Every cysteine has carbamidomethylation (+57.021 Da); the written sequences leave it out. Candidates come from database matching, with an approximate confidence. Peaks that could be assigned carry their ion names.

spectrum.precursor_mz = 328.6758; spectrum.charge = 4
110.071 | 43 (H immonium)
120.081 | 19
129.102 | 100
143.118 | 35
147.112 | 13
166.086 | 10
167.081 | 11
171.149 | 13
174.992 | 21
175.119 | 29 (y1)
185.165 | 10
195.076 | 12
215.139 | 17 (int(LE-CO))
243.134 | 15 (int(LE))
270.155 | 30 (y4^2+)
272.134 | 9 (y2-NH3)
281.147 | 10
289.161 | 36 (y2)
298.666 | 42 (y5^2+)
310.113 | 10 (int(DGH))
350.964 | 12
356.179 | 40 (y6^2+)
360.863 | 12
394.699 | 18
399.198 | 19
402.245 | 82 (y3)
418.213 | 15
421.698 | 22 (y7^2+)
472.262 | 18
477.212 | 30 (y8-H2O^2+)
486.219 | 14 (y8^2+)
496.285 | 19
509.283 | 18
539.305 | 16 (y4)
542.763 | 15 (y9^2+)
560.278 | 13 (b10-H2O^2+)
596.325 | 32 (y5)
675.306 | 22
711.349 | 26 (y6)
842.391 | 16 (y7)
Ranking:
1) VKLEMDGHLNR [high, 99%]
Mods: none; Elemental formula: C55H94N18O17S; From protein: 45 kDa calcium-binding protein (SDF4, Q9BRK5); Residues: 65-75; Species: Homo sapiens; Precursor neutral mass: 1310.674 Da

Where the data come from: This sample is of Homo sapiens origin. These are HCD spectra.